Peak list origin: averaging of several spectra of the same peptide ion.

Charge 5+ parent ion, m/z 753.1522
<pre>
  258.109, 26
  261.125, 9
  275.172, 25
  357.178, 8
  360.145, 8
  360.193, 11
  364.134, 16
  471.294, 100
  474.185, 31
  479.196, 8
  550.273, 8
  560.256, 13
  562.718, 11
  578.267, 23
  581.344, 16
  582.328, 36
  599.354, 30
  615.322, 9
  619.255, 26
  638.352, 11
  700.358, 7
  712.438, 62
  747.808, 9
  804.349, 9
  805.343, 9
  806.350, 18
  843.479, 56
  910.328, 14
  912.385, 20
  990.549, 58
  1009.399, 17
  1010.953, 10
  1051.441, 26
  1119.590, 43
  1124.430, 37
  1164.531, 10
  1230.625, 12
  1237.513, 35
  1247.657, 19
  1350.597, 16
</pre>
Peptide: YSMPVPMMNIIN[Deamidated]GGEHADNN[Deamidated]VDIQEFMIQPVGAK, probability 40%; or YSMPVPMMNIIN[Deamidated]GGEHADN[Deamidated]NVDIQEFMIQPVGAK, probability 35%; or YSMPVPMMNIINGGEHADN[Deamidated]N[Deamidated]VDIQEFMIQPVGAK, probability 10%
Localization is not certain.
Protein match: Enolase (eno, P0A6P9)
Protein's organism: Escherichia coli
Annotation (first sequence): y3+ at 275.172, y5+ at 471.294, y6+ at 599.354, y7+ at 712.438, y8+ at 843.479, y9+ at 990.549, y10+ at 1119.590, y11+ at 1247.657, b4+ at 479.196, b5+ at 578.267, b9+ at 1051.441, b10+ at 1164.531, y6-NH3+ at 582.328, y11-NH3+ at 1230.625, y11-H2O++ at 615.322, b3-H2O+ at 364.134, b5-H2O+ at 560.256, a5+ at 550.273, int(QE) at 258.109, int(DIQ) at 357.178, int(PMM) at 360.145, int(PMMN) at 474.185, int(PMMNII) at 700.358

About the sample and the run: Species of origin: Escherichia coli. Fragmentation method: HCD.